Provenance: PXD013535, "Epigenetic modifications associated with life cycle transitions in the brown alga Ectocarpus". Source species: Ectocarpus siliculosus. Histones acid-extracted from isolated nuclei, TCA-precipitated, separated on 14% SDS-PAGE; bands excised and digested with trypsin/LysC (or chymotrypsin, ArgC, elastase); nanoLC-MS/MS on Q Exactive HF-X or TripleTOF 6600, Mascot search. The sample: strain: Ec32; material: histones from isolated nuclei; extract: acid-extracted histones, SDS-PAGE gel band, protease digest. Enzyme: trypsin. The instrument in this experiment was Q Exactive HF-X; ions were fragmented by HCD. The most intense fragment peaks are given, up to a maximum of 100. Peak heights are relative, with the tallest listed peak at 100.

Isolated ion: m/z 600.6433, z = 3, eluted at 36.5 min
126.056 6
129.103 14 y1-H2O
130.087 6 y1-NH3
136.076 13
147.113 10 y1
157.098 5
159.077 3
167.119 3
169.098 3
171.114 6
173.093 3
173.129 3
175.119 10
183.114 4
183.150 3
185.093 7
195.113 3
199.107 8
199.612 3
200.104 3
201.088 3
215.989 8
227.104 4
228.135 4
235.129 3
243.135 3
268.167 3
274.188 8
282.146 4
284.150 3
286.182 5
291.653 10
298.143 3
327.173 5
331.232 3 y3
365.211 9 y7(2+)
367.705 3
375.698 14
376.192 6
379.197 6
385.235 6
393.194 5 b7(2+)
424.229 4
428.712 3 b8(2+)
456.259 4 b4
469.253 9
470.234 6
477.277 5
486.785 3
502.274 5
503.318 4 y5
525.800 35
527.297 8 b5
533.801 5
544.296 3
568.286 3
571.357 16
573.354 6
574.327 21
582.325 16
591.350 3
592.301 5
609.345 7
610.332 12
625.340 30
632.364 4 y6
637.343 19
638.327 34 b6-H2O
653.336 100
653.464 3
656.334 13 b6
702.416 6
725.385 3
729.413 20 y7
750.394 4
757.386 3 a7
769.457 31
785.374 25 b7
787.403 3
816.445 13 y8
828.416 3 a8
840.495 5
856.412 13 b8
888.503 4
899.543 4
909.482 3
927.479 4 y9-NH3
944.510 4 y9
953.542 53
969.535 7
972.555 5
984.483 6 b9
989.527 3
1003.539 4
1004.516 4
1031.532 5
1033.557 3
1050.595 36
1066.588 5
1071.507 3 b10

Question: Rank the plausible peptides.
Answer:
  GRIEAEEAQSPEATALK, 99%

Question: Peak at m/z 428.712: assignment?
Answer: The peak at m/z 428.712 is b8(2+): the first 8 residues (GRIEAEEA), charge 2+.

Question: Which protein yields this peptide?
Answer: Uncharacterized protein (Esi_0058_0041, D7G4S1), residues 130 to 146.

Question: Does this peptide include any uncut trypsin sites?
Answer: Yes, 1; the enzyme did not cut after R2.